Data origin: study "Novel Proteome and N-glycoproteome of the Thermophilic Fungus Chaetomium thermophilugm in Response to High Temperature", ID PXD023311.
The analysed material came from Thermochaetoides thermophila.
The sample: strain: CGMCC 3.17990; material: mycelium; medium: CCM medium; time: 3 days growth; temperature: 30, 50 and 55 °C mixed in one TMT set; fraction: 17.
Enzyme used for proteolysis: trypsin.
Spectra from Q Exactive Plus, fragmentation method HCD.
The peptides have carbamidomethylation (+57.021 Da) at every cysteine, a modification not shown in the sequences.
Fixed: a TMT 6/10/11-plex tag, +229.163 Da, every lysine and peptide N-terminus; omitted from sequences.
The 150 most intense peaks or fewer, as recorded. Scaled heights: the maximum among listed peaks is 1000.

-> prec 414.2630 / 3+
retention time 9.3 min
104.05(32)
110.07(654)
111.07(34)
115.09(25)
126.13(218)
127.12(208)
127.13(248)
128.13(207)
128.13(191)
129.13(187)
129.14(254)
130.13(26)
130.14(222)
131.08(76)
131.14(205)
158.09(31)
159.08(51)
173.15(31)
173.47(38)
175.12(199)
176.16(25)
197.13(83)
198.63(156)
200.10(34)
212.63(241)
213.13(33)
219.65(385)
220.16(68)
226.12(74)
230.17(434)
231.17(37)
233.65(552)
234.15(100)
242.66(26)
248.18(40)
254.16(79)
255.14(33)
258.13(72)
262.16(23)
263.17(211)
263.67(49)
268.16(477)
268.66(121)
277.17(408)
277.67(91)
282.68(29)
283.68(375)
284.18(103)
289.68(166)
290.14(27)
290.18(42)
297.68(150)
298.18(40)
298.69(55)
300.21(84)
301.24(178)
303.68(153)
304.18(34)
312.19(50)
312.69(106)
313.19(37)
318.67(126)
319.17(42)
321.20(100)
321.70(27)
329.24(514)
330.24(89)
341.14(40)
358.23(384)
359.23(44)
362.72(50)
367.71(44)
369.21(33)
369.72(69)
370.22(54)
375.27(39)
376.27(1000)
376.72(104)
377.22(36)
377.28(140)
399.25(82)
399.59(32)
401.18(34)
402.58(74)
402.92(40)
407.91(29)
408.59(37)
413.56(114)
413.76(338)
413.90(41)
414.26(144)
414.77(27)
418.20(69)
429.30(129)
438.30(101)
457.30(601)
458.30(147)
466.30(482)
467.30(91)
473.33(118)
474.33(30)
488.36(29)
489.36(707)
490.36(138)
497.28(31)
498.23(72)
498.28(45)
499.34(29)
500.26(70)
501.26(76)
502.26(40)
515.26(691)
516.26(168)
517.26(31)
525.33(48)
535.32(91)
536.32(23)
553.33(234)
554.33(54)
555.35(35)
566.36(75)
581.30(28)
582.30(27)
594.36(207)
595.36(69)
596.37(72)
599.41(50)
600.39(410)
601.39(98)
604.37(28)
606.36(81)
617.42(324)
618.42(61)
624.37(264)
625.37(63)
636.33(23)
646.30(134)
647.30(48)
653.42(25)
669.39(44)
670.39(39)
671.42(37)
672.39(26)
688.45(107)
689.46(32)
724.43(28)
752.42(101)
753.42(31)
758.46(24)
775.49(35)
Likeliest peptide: VHSAQIK (almost certain)
PTMs: only the fixed ones | Elemental formula: C50[13C]8H99N13[15N]2O14 | Matched intensity: 58% | Bonds covered: 6 of 6 | From protein: DNA damage-inducible protein 1 (CTHT_0029630, G0S8E8) | Precursor neutral mass: 1239.767 Da | Order not fixed by the main ion series: none
Identified fragments: y1 = 376.27, y2 = 489.36, y3 = 617.42, y4 = 688.45, y5 = 775.49, b1 = 329.24, b2 = 466.30, b2++ = 233.65, b3 = 553.33, b3++ = 277.17, b4 = 624.37, b4++ = 312.69, b5 = 752.42, b5++ = 376.72, y3-H2O = 599.41, y3-NH3 = 600.39, y5-NH3 = 758.46, b3-H2O = 535.32, b3-H2O++ = 268.16, b4-H2O = 606.36, b4-H2O++ = 303.68, b5-H2O++ = 367.71, a1 = 301.24, a2 = 438.30, a3 = 525.33, a4 = 596.37, a5 = 724.43, prec-NH3+++ = 408.59, prec+++ = 414.26, int(SA-CO) = 131.08, int(SA) = 159.08, int(AQ) = 200.10, int(AQI) = 313.19, immonium H = 110.07, intact tag = 230.17, reporter = 126.13, reporter = 127.12, reporter = 127.13, reporter = 128.13, reporter = 128.13, reporter = 129.13, reporter = 129.14, reporter = 130.13, reporter = 130.14, reporter = 131.14, immonium H 13C = 111.07, intact tag 13C = 231.17, b2++ 13C = 234.15, b3-H2O++ 13C = 268.66, b3++ 13C = 277.67, b4-H2O++ 13C = 304.18, b1 13C = 330.24, b5++ 13C = 377.22, y1 13C = 377.28, b2 13C = 467.30, y2 13C = 490.36, b3-H2O 13C = 536.32, b3 13C = 554.33, y3-NH3 13C = 601.39, y3 13C = 618.42, b4 13C = 625.37, y4 13C = 689.46, b5 13C = 753.42